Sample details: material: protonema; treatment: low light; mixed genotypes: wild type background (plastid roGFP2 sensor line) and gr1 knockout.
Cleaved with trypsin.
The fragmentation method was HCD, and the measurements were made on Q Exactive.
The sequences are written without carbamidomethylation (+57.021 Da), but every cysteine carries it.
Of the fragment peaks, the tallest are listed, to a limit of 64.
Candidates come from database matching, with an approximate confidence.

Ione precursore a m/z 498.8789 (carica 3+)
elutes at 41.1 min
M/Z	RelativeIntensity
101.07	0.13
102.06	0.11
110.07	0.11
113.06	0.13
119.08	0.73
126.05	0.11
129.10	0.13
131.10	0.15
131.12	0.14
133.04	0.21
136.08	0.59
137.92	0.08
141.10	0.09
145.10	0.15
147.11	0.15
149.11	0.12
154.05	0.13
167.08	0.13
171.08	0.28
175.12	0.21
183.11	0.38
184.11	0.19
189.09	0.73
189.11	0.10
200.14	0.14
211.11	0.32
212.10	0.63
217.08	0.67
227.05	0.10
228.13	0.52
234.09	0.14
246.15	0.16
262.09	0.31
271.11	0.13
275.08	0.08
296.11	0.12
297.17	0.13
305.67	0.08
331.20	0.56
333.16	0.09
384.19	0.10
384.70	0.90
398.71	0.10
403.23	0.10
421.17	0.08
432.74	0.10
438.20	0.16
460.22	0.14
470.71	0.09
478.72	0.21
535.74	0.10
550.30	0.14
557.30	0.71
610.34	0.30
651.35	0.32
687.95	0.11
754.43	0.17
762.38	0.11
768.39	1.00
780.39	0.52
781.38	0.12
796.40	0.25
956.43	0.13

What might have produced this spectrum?
TCYNCGEGGHIAR
Confidence in the match: 0.99

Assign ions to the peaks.
Y immonium = 136.08 | b2 = 262.09 | y6 = 610.34 | y8 = 796.40 | y1 = 175.12 | C(cam) immonium = 133.04 | y9²⁺ = 478.72 | y2 = 246.15 | a2 = 234.09 | y9 = 956.43 | H immonium = 110.07 | E immonium = 102.06 | y10²⁺ = 535.74 | y8²⁺ = 398.71 | y6²⁺ = 305.67
Apparently also in the isolation window: SEETFNAAK (2+, m/z 498.74): y1 = 147.11 | b2 = 217.08 | y4 = 403.23 | y5 = 550.30 | y6 = 651.35 | y7 = 780.39